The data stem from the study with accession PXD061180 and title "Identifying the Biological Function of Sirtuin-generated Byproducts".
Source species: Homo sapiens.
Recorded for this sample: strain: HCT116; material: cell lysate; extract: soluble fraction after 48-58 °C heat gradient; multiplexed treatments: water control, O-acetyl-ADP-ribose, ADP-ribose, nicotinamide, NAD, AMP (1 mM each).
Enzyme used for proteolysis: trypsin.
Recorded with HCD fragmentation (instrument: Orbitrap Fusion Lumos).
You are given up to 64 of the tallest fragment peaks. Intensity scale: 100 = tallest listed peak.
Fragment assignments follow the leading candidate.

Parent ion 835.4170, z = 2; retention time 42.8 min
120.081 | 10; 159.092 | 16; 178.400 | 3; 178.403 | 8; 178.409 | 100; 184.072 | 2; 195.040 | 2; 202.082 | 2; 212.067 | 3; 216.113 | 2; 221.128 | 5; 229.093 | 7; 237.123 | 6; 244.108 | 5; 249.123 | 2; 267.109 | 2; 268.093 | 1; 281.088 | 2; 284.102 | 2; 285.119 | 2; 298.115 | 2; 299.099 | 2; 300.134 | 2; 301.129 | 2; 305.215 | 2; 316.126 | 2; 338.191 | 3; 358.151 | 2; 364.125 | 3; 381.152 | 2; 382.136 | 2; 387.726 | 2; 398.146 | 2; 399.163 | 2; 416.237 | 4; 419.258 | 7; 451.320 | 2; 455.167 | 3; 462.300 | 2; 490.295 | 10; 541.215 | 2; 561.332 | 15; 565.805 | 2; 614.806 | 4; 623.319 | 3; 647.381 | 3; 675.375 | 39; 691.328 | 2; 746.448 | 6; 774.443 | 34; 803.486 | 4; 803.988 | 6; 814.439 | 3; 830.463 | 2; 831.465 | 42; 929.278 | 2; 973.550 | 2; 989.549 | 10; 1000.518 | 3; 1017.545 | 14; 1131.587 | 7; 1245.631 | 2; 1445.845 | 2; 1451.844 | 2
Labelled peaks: imm(F) 120.081, imm(W) 159.092, int(NS-H2O) 184.072, int(NS) 202.082, int(GW-CO) 216.113, int(TF-CO) 221.128, int(NN) 229.093, y2 237.123, int(GW) 244.108, int(TF) 249.123, int(NNS-H2O) 298.115, int(WN) 301.129, tag ion 305.215, int(NNS) 316.126, int(GWN) 358.151, b1 419.258, a2 462.300, b2 490.295, b3 561.332, a4 647.381, b4 675.375, a5 746.448, b5 774.443, b6-NH3 814.439, b6 831.465, a7 989.549, b7-NH3 1000.518, b7 1017.545, b8 1131.587, b9 1245.631
Best candidate: (tmtpro)-NAANVGWNNSTFA
Estimated probability: 99%
Modified residues: a TMTpro tag on the N-terminus; Theoretical neutral mass: 1668.8181 Da; Error: +0.8 ppm; Intensity explained: 59%; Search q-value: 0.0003; From protein: Macrophage migration inhibitory factor (MIF, P14174); Observed mass: 1668.819 Da; Peptide ends: one end was not made by the enzyme; Residues the ladder does not order: S10-T11, F12-A13